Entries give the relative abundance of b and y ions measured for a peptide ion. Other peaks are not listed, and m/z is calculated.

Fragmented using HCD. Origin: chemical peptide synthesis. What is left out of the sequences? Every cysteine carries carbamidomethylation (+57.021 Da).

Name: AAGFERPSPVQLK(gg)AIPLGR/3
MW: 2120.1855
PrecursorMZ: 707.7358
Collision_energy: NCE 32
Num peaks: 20
143.081 120 b(2)
175.119 120 y(1)
200.103 40 b(3)
232.140 70 y(2)
408.704 60 b(8)^2+
434.772 50 y(7)^2+
442.277 999 y(4)
457.230 120 b(9)^2+
491.314 50 y(8)^2+
555.361 310 y(5)
626.398 939 y(6)
632.315 90 b(6)
816.400 190 b(8)
868.536 500 y(7)
981.620 310 y(8)
990.063 140 y(17)^2+
1012.521 370 b(10)
1109.679 90 y(9)
1140.580 280 b(11)
1253.664 190 b(12)

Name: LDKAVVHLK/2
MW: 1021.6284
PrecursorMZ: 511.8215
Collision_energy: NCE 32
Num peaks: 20
147.113 380 y(1)
229.118 190 b(2)
260.197 350 y(2)
333.719 20 y(6)^2+
357.213 100 b(3)
382.227 320 b(7)^2+
397.256 410 y(3)
397.766 959 y(7)^2+
428.250 240 b(4)
438.769 70 b(8)^2+
455.279 559 y(8)^2+
496.324 340 y(4)
527.319 110 b(5)
595.393 500 y(5)
626.387 100 b(6)
666.430 999 y(6)
763.446 230 b(7)
794.525 270 y(7)
876.530 90 b(8)
909.552 170 y(8)

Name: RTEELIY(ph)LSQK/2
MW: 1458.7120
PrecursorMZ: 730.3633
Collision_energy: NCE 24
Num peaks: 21
147.113 699 y(1)
258.156 210 b(2)
275.171 420 y(2)
362.203 579 y(3)
387.199 290 b(3)
475.287 400 y(4)
493.223 360 b(7)^2+
516.241 290 b(4)
549.765 50 b(8)^2+
593.281 180 b(9)^2+
629.325 220 b(5)
718.317 729 y(5)
742.409 999 b(6)
831.401 180 y(6)
944.485 360 y(7)
985.439 559 b(7)
1073.528 220 y(8)
1098.523 749 b(8)
1185.555 410 b(9)
1202.570 160 y(9)
1313.614 889 b(10)

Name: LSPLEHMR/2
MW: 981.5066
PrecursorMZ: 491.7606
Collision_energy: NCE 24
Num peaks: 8
201.123 70 b(2)
391.703 999 y(6)^2+
435.219 140 y(7)^2+
443.218 30 y(3)
572.261 50 y(4)
685.345 30 y(5)
782.398 180 y(6)
869.430 20 y(7)

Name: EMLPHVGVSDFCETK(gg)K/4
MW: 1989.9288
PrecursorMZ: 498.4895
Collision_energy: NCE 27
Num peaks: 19
147.113 250 y(1)
261.090 120 b(2)
389.251 180 y(2)
390.189 330 y(5)^2+
463.724 360 y(6)^2+
475.742 90 b(9)^2+
490.298 769 y(3)
507.577 120 y(12)^3+
539.928 789 y(13)^3+
564.753 310 y(8)^2+
577.622 150 y(14)^3+
614.287 70 y(9)^2+
619.341 999 y(4)
621.303 70 y(15)^3+
692.332 789 y(11)^2+
779.372 769 y(5)
809.388 130 y(13)^2+
926.440 100 y(6)
1065.503 120 b(10)